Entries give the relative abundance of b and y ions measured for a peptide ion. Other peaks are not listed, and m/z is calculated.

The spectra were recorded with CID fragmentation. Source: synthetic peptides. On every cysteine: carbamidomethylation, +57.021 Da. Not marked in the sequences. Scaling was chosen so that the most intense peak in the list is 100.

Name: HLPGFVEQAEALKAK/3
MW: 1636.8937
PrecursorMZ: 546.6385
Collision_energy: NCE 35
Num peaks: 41
203.116 1 b4²⁺
218.150 1 y2
230.168 1 y4²⁺
251.150 14 b2
265.687 1 y5²⁺
326.184 1 b6²⁺
330.208 1 y6²⁺
346.245 2 y3
348.203 1 b3
365.727 2 y7²⁺
390.706 3 b7²⁺
405.224 1 b4
429.756 1 y8²⁺
454.735 1 b8²⁺
459.329 3 y4
490.253 3 b9²⁺
494.277 3 y9²⁺
530.366 6 y5
552.293 5 b5
554.775 1 b10²⁺
590.293 2 b11²⁺
617.346 1 y11²⁺
645.856 2 y12²⁺
646.835 3 b12²⁺
651.361 10 b6
659.409 7 y6
694.383 100 y13²⁺
710.883 1 b13²⁺
730.446 8 y7
746.401 4 b14²⁺
750.925 8 y14²⁺
780.404 3 b7
858.504 4 y8
908.462 2 b8
979.500 1 b9
987.547 2 y9
1086.615 1 y10
1108.542 1 b10
1179.579 1 b11
1290.705 1 y12
1292.663 1 b12

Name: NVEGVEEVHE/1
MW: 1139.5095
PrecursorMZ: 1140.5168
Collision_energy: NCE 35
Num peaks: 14
343.161 1 b3
384.188 6 y3
400.183 2 b4
499.251 6 b5
513.230 8 y4
628.294 5 b6
642.273 14 y5
741.341 5 y6
757.336 22 b7
798.363 36 y7
856.405 40 b8
927.405 21 y8
993.464 100 b9
1026.474 8 y9

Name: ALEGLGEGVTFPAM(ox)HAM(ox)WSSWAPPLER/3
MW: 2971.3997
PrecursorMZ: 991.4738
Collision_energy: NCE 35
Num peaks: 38
304.162 1 y2
314.171 1 b3
341.698 1 y6²⁺
371.193 2 b4
417.246 2 y3
484.277 4 b5
514.298 2 y4
541.298 1 b6
611.351 52 y5
670.341 10 b7
682.388 10 y6
688.327 2 y11²⁺
727.362 3 b8
763.869 1 b15²⁺
799.388 5 b16²⁺
826.430 16 b9
865.893 1 y14²⁺
868.468 8 y7
901.411 5 y15²⁺
927.478 47 b10
949.937 78 y16²⁺
955.500 18 y8
965.945 4 b18²⁺
1042.532 9 y9
1052.977 1 b20²⁺
1074.547 100 b11
1146.017 3 b21²⁺
1171.599 4 b12
1228.611 2 y10
1242.636 4 b13
1278.588 1 b24²⁺
1330.125 7 y24²⁺
1375.646 2 y11
1399.651 1 b26²⁺
1446.683 2 y12
1583.742 1 y13
1597.768 1 b16
1744.803 2 b17

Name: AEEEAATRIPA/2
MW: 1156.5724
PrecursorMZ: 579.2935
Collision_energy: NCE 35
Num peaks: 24
187.108 33 y2
201.087 1 b2
300.192 5 y3
314.692 1 y6²⁺
330.130 1 b3
414.732 1 y8²⁺
429.701 12 b8²⁺
456.293 3 y4
459.172 1 b4
479.254 1 y9²⁺
486.243 8 b9²⁺
530.209 2 b5
534.770 6 b10²⁺
543.775 1 y10²⁺
557.341 3 y5
601.246 1 b6
628.378 3 y6
699.415 1 y7
702.294 2 b7
828.457 1 y8
858.395 10 b8
957.500 1 y9
971.479 100 b9
1068.532 1 b10

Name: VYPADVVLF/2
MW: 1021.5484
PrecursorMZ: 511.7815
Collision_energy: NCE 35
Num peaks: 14
166.086 37 y1
263.139 5 b2
279.170 28 y2
360.192 6 b3
378.239 63 y3
431.229 5 b4
477.307 11 y4
546.256 4 b5
592.334 1 y5
645.324 100 b6
744.393 28 b7
760.424 11 y7
857.477 90 b8
923.487 1 y8

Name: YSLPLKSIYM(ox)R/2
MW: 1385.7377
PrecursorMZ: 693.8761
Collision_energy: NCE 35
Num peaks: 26
251.103 4 b2
322.154 1 y2
343.171 1 y5²⁺
364.187 2 b3
395.229 1 b7²⁺
407.218 6 y6²⁺
461.239 3 b4
463.760 4 y7²⁺
485.218 7 y3
512.286 100 y8²⁺
533.303 2 b9²⁺
568.828 41 y9²⁺
574.324 3 b5
598.302 9 y4
612.344 11 y10²⁺
685.334 74 y5
702.419 2 b6
789.451 4 b7
813.429 25 y6
902.535 4 b8
926.513 10 y7
1023.566 59 y8
1065.598 2 b9
1136.650 2 y9
1212.633 5 b10
1223.682 1 y10

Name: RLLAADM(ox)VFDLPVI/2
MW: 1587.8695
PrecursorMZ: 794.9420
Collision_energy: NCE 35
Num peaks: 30
231.170 1 y2
270.192 1 b2
328.223 33 y3
383.277 2 b3
394.210 1 b7²⁺
441.307 6 y4
443.744 1 b8²⁺
454.314 2 b4
517.279 1 b9²⁺
525.351 3 b5
556.334 2 y5
574.792 4 b10²⁺
631.334 17 b11²⁺
640.378 4 b6
679.860 35 b12²⁺
703.403 5 y6
729.395 61 b13²⁺
787.413 1 b7
802.471 1 y7
886.482 8 b8
949.506 1 y8
1033.550 12 b9
1064.533 1 y9
1135.570 1 y10
1148.577 13 b10
1206.608 2 y11
1261.661 100 b11
1319.692 1 y12
1358.714 1 b12
1457.782 1 b13

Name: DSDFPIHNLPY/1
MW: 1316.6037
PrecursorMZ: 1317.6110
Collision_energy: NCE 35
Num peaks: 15
392.218 1 y3
465.162 1 b4
506.261 1 y4
562.214 1 b5
643.320 8 y5
675.298 1 b6
756.404 1 y6
812.357 13 b7
853.457 9 y7
926.400 32 b8
1000.525 20 y8
1039.484 100 b9
1115.552 2 y9
1136.537 3 b10
1202.584 9 y10

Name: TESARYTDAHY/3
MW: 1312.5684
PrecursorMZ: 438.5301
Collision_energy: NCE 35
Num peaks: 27
160.074 1 y2²⁺
182.081 3 y1
231.098 30 b2
253.106 1 y4²⁺
273.138 1 b5²⁺
303.630 1 y5²⁺
318.130 1 b3
319.140 1 y2
354.669 1 b6²⁺
385.161 1 y6²⁺
389.167 1 b4
390.177 12 y3
405.193 1 b7²⁺
462.707 4 b8²⁺
498.730 11 y8²⁺
505.204 2 y4
542.246 100 y9²⁺
545.268 1 b5
566.755 9 b10²⁺
606.768 20 y10²⁺
708.331 1 b6
769.315 1 y6
809.379 1 b7
924.406 1 b8
925.416 1 y7
995.443 1 b9
996.453 1 y8

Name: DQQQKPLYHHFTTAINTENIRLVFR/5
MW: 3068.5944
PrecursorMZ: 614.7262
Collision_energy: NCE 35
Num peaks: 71
175.119 1 y1
211.132 1 y3²⁺
244.093 4 b2
306.527 1 y7³⁺
314.656 1 b5²⁺
322.187 1 y2
345.724 1 y5²⁺
349.542 1 y8³⁺
363.182 1 b6²⁺
372.151 5 b3
380.193 1 b9³⁺
383.224 2 y9³⁺
402.266 2 y6²⁺
419.725 1 b7²⁺
421.239 6 y10³⁺
421.256 6 y3
459.288 23 y7²⁺
474.902 2 b11³⁺
482.612 2 y12³⁺
500.210 3 b4
501.256 2 b8²⁺
508.585 10 b12³⁺
516.295 4 y13³⁺
523.809 10 y8²⁺
534.340 4 y4
542.267 4 b13³⁺
549.977 1 y14³⁺
569.786 2 b9²⁺
599.000 10 y15³⁺
603.641 3 b15³⁺
628.305 2 b5
631.354 78 y10²⁺
638.315 3 b10²⁺
641.655 6 b16³⁺
644.687 3 y16³⁺
687.896 31 y11²⁺
690.373 3 y17³⁺
690.441 3 y5
711.849 6 b11²⁺
718.352 3 b18³⁺
723.415 13 y12²⁺
725.358 2 b6
744.727 6 y18³⁺
756.366 2 b19³⁺
762.373 7 b12²⁺
773.939 12 y13²⁺
782.422 6 y19³⁺
794.061 1 b20³⁺
812.897 6 b13²⁺
814.773 11 y20³⁺
824.462 5 y14²⁺
838.442 1 b7
848.416 100 b14²⁺
857.471 2 y21³⁺
883.789 1 b22³⁺
897.997 2 y15²⁺
904.958 20 b15²⁺
917.568 1 y7
961.979 4 b16²⁺
966.526 1 y16²⁺
985.530 1 y24³⁺
1001.505 1 b8
1046.611 1 y8
1077.024 1 b18²⁺
1116.587 1 y18²⁺
1134.046 1 b19²⁺
1138.564 1 b9
1147.658 1 y9
1275.623 1 b10
1445.822 1 y12
1523.739 1 b12

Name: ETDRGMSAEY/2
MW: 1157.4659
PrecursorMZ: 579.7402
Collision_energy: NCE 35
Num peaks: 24
182.081 27 y1
231.098 1 b2
280.127 1 b5²⁺
311.124 16 y2
346.124 2 b3
382.161 8 y3
389.163 1 b7²⁺
407.182 14 y7²⁺
424.682 4 b8²⁺
464.695 1 y8²⁺
469.193 19 y4
489.203 100 b9²⁺
502.226 3 b4
515.219 2 y9²⁺
559.247 1 b5
600.233 2 y5
657.255 2 y6
690.288 23 b6
777.320 13 b7
813.356 5 y7
848.357 41 b8
928.383 4 y8
977.399 52 b9
1029.431 1 y9

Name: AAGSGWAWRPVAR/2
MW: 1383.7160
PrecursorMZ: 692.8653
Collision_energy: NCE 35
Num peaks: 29
200.103 1 b3
246.156 7 y2
287.135 5 b4
344.156 5 b5
345.224 6 y3
428.251 10 y7²⁺
442.277 100 y4
472.230 4 b9²⁺
521.291 21 y8²⁺
530.236 16 b6
549.801 10 y9²⁺
570.291 8 b11²⁺
593.317 13 y10²⁺
598.378 9 y5
601.273 22 b7
605.809 8 b12²⁺
621.828 17 y11²⁺
657.347 28 y12²⁺
784.458 11 y6
787.352 8 b8
855.495 9 y7
943.453 63 b9
1040.506 16 b10
1041.574 2 y8
1098.596 2 y9
1139.574 10 b11
1185.628 1 y10
1210.612 58 b12
1242.649 1 y11

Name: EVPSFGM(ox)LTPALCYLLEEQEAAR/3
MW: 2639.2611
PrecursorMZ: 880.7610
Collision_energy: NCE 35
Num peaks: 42
246.156 2 y2
317.193 9 y3
326.171 6 b3
352.172 1 y6²⁺
413.203 4 b4
446.236 22 y4
473.235 17 y8²⁺
529.777 12 y9²⁺
560.271 14 b5
574.294 42 y5
611.309 14 y10²⁺
617.293 11 b6
691.324 6 y11²⁺
703.337 55 y6
747.867 38 y12²⁺
764.328 21 b7
783.385 15 y13²⁺
831.911 100 y14²⁺
832.380 81 y7
882.435 1 y15²⁺
938.977 30 y16²⁺
945.464 75 y8
978.460 81 b9
1012.495 20 y17²⁺
1041.006 28 y18²⁺
1058.548 35 y9
1114.540 20 y19²⁺
1146.550 40 b11
1158.056 28 y20²⁺
1206.582 30 y21²⁺
1221.611 22 y10
1256.117 8 y22²⁺
1259.634 22 b12
1381.642 7 y11
1419.665 10 b13
1494.726 4 y12
1565.763 1 y13
1582.728 9 b14
1662.816 6 y14
1695.812 6 b15
1808.896 5 b16
1937.939 3 b17

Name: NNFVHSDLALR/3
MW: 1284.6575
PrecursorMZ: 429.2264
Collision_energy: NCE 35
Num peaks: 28
144.605 1 y2²⁺
175.119 2 y1
180.124 1 y3²⁺
229.093 17 b2
236.666 3 y4²⁺
288.203 11 y2
294.179 1 y5²⁺
306.648 1 b5²⁺
337.695 3 y6²⁺
350.164 1 b6²⁺
359.240 21 y3
376.162 11 b3
406.225 20 y7²⁺
407.678 5 b7²⁺
455.759 62 y8²⁺
464.220 1 b8²⁺
472.324 5 y4
475.230 2 b4
529.293 100 y9²⁺
586.315 22 y10²⁺
587.351 6 y5
612.289 1 b5
674.383 4 y6
699.321 1 b6
811.442 1 y7
814.348 1 b7
910.510 1 y8
998.469 1 b9